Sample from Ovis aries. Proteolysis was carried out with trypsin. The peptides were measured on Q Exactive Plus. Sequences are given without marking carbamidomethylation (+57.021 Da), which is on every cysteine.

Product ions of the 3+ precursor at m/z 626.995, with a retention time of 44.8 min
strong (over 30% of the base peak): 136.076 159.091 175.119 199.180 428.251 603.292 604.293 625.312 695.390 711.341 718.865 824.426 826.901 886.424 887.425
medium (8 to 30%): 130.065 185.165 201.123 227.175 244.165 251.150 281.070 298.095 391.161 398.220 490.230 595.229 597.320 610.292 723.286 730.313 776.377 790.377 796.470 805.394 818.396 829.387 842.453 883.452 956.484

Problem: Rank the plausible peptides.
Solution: LLTDQDRNVLTSNFSR
Confidence: very strong
Alternative assignments: none

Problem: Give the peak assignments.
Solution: 175.12 is y1+; 199.18 is a2+; 227.18 is b2+; 428.25 is int NVLT; 597.32 is y10++; 610.29 is y5+; 711.34 is y6+; 718.87 is y12++; 776.38 is y13++; 818.40 is y14-NH3++; 824.43 is y7+; 826.90 is y14++; 956.48 is b8+